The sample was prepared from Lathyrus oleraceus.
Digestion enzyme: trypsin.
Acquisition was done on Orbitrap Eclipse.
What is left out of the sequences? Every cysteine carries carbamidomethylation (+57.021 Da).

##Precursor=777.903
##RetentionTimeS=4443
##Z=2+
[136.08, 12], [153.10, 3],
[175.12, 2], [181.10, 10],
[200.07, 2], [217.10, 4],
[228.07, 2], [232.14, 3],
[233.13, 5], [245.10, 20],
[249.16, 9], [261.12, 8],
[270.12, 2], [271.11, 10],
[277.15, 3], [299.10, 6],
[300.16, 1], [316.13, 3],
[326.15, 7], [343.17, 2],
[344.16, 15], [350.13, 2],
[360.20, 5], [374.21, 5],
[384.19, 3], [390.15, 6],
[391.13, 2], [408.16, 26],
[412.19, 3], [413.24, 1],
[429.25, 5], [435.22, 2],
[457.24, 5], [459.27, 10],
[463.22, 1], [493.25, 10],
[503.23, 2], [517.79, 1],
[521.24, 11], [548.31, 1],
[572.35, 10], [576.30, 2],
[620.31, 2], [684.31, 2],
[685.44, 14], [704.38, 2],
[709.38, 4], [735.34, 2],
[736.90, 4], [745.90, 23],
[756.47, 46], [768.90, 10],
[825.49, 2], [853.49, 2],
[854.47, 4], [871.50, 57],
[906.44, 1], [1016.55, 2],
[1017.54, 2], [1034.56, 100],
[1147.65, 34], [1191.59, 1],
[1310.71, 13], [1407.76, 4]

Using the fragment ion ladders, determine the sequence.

With a charge of 2+, the precursor at m/z 777.903 amounts to 1553.791 Da as a neutral molecule.

y ladder as read from the C-terminus, with water plus a proton (19.018) as the base:
y1 175.12: +156.10 = R
y2 232.14: +57.02 = G
y3 360.20: +128.06 = Q
y4 459.27: +99.07 = V
y5 572.35: +113.08 = L/I
y6 685.44: +113.09 = L/I
y7 756.47: +71.03 = A
y8 871.50: +115.03 = a mass that would fit D
y9 1034.56: +163.06 = Y
y10 1147.65: +113.09 = L/I
y11 1310.71: +163.06 = Y
y12 1407.76: +97.05 = P
Last y ion to whole peptide (MH+): 147.04 = M(+15.99)

b series | from N-terminus | start H+ (1.007):
b2 245.10: +244.09 = a gap that may be M(+15.99) + P (this step gives no order)
b3 408.16: +163.06 = Y
b4 521.24: +113.08 = L/I
b5 684.31: +163.07 = Y

These singly charged ions give only part of the sequence: M[+15.9949]PYLY[115.03 Da]ALLVQGR. L stands for leucine or isoleucine, which have the same mass.

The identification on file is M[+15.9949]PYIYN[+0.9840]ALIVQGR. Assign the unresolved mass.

Gap 115.03 -> N[+0.9840] (115.027)
Calculated mass 1553.791 Da; observed 1553.791 Da.

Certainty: 99%
Fragment annotation: 175.12 y1 | 232.14 y2 | 360.20 y3 | 459.27 y4 | 572.35 y5 | 685.44 y6 | 756.47 y7 | 871.50 y8 | 1034.56 y9 | 517.79 y9++ | 1147.65 y10 | 1310.71 y11 | 1407.76 y12 | 704.38 y12++ | 245.10 b2 | 408.16 b3 | 521.24 b4 | 684.31 b5 | 343.17 y3-NH3 | 854.47 y8-NH3 | 1017.54 y9-NH3 | 181.10 b2-CH4SO | 344.16 b3-CH4SO | 390.15 b3-H2O | 457.24 b4-CH4SO | 503.23 b4-H2O | 620.31 b5-CH4SO | 735.34 b6-CH4SO | 217.10 a2 | 493.25 a4 | 745.90 precursor-CH4SO++ | 768.90 precursor-H2O++ | 233.13 internal PY-CO | 249.16 internal YI-CO | 261.12 internal PY | 277.15 internal YI | 300.16 internal N[+0.9840]AL | 350.13 internal YN[+0.9840]A | 374.21 internal PYI | 413.24 internal N[+0.9840]ALI | 463.22 internal IYN[+0.9840]A | 136.08 imm Y